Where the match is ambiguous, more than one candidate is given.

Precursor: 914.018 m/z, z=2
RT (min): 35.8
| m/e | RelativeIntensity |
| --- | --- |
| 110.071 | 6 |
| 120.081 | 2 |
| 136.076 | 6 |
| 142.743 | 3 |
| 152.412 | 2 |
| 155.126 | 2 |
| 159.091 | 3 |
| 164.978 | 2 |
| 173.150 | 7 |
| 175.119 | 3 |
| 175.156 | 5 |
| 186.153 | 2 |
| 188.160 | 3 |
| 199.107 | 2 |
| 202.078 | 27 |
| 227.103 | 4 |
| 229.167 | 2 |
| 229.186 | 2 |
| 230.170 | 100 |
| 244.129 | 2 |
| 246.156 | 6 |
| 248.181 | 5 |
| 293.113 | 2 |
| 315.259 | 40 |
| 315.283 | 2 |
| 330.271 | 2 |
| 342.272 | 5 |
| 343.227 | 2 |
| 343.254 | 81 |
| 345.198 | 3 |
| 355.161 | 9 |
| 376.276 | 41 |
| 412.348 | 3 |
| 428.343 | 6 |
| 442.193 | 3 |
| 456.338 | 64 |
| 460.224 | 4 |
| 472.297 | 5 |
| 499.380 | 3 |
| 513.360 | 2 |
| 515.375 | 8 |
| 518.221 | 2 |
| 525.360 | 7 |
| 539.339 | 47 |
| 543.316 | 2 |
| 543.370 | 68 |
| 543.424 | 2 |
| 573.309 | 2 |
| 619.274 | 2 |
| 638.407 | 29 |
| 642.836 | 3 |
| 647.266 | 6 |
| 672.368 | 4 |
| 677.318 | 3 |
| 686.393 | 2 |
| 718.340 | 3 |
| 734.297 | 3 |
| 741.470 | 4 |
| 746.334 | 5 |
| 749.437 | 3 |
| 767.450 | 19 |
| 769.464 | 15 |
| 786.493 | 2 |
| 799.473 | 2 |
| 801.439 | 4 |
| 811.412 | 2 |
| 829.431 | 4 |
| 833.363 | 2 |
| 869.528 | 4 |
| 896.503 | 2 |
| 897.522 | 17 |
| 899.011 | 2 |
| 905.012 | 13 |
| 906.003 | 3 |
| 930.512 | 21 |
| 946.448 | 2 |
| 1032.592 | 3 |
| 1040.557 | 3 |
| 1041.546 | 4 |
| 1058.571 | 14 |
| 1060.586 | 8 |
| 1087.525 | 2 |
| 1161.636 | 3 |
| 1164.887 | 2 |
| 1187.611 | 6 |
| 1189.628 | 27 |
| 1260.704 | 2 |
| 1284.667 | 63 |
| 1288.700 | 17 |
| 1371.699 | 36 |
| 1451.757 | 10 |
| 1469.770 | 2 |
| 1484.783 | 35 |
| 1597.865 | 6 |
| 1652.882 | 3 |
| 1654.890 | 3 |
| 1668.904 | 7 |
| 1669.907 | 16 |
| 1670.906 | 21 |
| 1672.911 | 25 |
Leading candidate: (+229.16)-ILSPEQYEVYK(+229.16)
Est. probability: 99%
Molecular formula: C80[13C]8H137N15[15N]2O24 | Bonds covered: 10 of 10 | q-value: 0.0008 | Protein match: Uncharacterized protein (EU348_09450, A0A411DM05) | Protein positions: 191-201 | Residues the ladder does not order: none
Fragment annotation: 136.076 [imm. Y], 199.107 [internal-PE-CO], 227.103 [internal-PE], 230.170 [whole tag], 293.113 [internal-YE], 315.259 [a1], 343.254 [b1], 355.161 [internal-PEQ], 376.276 [y1], 428.343 [a2], 442.193 [internal-SPEQ], 456.338 [b2], 515.375 [a3], 518.221 [internal-PEQY], 525.360 [b3-H2O], 539.339 [y2], 543.370 [b3], 638.407 [y3], 642.836 [y8²⁺], 647.266 [internal-PEQYE], 741.470 [a5], 746.334 [internal-PEQYEV], 749.437 [y4-H2O], 767.450 [y4], 769.464 [b5], 869.528 [a6], 897.522 [b6], 905.012 [p-H2O²⁺], 930.512 [y5], 1032.592 [a7], 1040.557 [y6-H2O], 1041.546 [y6-NH3], 1058.571 [y6], 1060.586 [b7], 1161.636 [a8], 1187.611 [y7], 1189.628 [b8], 1260.704 [a9], 1284.667 [y8], 1288.700 [b9], 1371.699 [y9], 1451.757 [b10], 1484.783 [y10]

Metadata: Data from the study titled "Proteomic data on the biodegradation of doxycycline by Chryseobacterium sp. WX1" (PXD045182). Sampled organism(s): Chryseobacterium sp. P567. The sample: strain: WX1; material: cells; time: 24 h; medium: doxycycline degradation medium. Proteolysis was carried out with trypsin. MS/MS on Orbitrap Exploris 480, fragmentation by HCD.